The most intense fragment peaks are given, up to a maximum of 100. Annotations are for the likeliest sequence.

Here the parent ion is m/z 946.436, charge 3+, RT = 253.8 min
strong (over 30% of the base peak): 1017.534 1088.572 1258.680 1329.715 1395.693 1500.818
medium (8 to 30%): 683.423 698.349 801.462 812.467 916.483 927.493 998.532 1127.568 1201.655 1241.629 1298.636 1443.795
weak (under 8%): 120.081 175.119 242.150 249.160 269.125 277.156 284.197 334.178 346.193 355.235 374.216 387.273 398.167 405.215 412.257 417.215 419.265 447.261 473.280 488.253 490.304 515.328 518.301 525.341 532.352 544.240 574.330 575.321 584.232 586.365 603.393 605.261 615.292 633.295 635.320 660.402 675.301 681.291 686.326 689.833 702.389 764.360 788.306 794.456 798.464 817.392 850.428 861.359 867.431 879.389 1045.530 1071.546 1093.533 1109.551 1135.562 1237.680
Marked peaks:
175.12	y1
387.27	y3
515.33	y4
586.37	y5
683.42	y6
812.47	y7
927.49	y8
998.53	y9
1127.57	y10
1241.63	y11
1298.64	y12
1395.69	y13
698.35	y13^2+
633.30	b6
794.46	y7-H2O
1109.55	y10-H2O
689.83	y13-NH3^2+
544.24	b5-H2O
269.13	internal PGN
398.17	internal EPGN
412.26	internal AQVL
417.22	internal PTFA
488.25	internal PTFAA
584.23	internal PGNEAD
635.32	internal PTFAAF
120.08	immonium F
Top candidate: SEPTFAAFEDAFEPGNEADEPAQVLR
ID confidence: high
Calculated mass: 2836.2828 Da
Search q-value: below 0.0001
Observed mass: 2836.286 Da
Order taken from the database: S1-A6, A7-E13, V24-L25
Likely also present: LYIGLAGLATDVQTVAQR, charge 2, m/z 945.03; its peaks: b2 277.16, y3 374.22, b4 447.26, y5 574.33, y6 702.39, y7 801.46, y8 916.48, y9 1017.53, y10 1088.57, y11 1201.66, y12 1258.68, y13 1329.72

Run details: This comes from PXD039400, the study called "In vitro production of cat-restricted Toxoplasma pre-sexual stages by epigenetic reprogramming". Species listed for the study: Homo sapiens and Toxoplasma gondii RH. Sample conditions: strain: RH AP2XII-1 mAID / AP2XI-2 mAID; material: infected human foreskin fibroblast cells; genotype: AP2XII-1 and AP2XI-2 conditional double knockdown (auxin-inducible degron); treatment: indole-3-acetic acid (AP2 depletion); time: 48 h; medium: DMEM with 10% fetal bovine serum. Peptides were generated by digestion with trypsin. Spectra were acquired on Q Exactive HF.